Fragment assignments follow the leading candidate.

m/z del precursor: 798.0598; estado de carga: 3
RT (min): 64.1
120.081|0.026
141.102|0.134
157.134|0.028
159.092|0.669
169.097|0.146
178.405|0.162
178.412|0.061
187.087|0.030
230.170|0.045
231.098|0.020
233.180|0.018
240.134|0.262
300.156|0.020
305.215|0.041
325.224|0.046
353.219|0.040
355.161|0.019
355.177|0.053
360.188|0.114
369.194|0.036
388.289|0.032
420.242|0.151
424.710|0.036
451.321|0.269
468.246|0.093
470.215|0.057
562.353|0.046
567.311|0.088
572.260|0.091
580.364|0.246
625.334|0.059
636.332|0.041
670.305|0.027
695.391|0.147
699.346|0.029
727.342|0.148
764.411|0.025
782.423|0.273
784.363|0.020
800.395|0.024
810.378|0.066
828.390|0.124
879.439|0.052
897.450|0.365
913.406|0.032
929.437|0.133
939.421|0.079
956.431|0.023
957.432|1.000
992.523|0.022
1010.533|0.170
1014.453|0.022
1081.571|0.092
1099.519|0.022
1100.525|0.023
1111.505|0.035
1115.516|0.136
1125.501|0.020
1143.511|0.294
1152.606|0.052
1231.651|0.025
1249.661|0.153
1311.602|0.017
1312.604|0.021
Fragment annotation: 451.32 = y1, 580.36 = y2, 695.39 = y3, 782.42 = y4, 897.45 = y5, 1010.53 = y6, 1081.57 = y7, 1152.61 = y8, 1249.66 = y9, 625.33 = y9 2+, 420.24 = b1, 567.31 = b2, 727.34 = b3, 828.39 = b4, 957.43 = b5, 1143.51 = b6, 1311.60 = b8, 562.35 = y2-H2O, 764.41 = y4-H2O, 879.44 = y5-H2O, 992.52 = y6-H2O, 1231.65 = y9-H2O, 810.38 = b4-H2O, 939.42 = b5-H2O, 1125.50 = b6-H2O, 699.35 = a3, 800.40 = a4, 929.44 = a5, 1115.52 = a6, 141.10 = int. PA-CO, 169.10 = int. PA, 231.10 = int. TE, 240.13 = int. PAA, 300.16 = int. ALD, 353.22 = int. PAAL, 355.18 = int. WPA, 468.25 = int. PAALD, 120.08 = imm. F, 159.09 = imm. W, 305.22 = cleaved tag, 1312.60 = b8 13C
Best hit: (+304.21)-DFC(+57.02)TEWPAALDSDEK(+304.21) 99%
Bond coverage: 14 of 14
Observed mass: 2391.158 Da
Order taken from the database: none

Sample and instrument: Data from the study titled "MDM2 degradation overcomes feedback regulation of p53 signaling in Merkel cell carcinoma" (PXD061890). Sampled organism(s): Homo sapiens. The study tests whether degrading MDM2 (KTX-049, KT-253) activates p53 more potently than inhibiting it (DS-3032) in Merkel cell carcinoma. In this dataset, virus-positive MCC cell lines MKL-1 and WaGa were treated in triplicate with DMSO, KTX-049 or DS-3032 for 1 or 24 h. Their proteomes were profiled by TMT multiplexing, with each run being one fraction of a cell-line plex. The proteins were cleaved with trypsin. How were the spectra acquired? On Orbitrap Fusion Lumos, using HCD.